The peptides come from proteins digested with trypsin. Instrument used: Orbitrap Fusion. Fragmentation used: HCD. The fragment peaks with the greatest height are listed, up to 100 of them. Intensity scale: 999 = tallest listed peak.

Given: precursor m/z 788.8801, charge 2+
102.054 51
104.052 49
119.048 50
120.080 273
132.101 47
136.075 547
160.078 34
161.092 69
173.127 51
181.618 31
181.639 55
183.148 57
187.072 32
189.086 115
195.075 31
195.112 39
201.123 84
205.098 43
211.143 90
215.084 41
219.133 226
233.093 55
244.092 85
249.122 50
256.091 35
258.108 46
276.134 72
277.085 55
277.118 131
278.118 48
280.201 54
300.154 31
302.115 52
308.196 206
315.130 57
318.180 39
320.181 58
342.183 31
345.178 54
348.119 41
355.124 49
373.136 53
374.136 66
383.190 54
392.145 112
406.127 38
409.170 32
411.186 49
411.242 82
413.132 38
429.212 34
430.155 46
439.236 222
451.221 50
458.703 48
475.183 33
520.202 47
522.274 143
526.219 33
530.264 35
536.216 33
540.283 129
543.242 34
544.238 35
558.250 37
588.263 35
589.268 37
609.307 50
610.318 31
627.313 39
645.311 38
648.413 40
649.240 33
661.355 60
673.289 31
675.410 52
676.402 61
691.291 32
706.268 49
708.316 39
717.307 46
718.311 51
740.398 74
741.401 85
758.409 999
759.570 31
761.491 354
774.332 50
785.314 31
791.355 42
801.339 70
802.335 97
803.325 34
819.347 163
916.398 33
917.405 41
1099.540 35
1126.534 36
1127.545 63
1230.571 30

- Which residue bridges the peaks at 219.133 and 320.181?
  The residue matching the gap of 101.048 is threonine (T), residue mass 101.048.

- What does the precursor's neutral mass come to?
  In daltons, 1575.746, from (m/z − 1.00728) × 2.

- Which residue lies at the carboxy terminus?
  L/I, leucine or isoleucine.

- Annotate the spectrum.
  132.101  y1 +L
219.133  y2 +S
320.181  y3 +T
451.221  y4 +M
661.355  y6 +PI
758.409  y7 +P
277.118  b2 +FE
392.145  b3 +D
520.202  b4 +Q
649.240  b5 +E
706.268  b6 +G
819.347  b7 +L
916.398  b8 +P
1126.534  b10 +PI
201.123  y2-H2O
740.398  y7-H2O
374.136  b3-H2O
801.339  b7-H2O
249.122  a2
791.355  a7
300.154  EGL internal
308.196  LPP internal
315.130  QEG internal
342.183  PIM internal
355.124  EDQ-H2O internal
373.136  EDQ internal
430.155  DQEG internal
439.236  PPIM internal
530.264  PIMTS internal
540.283  PPIMT internal
627.313  PPIMTS internal
102.054  Imm-E
104.052  Imm-M
120.080  Imm-F

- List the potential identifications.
  FEDQEGLPPIMTSL (firm, 99%)

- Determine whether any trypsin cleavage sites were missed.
  No site was missed.

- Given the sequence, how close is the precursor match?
  Using the theoretical m/z of 788.8818, one obtains an error of -2.2 ppm.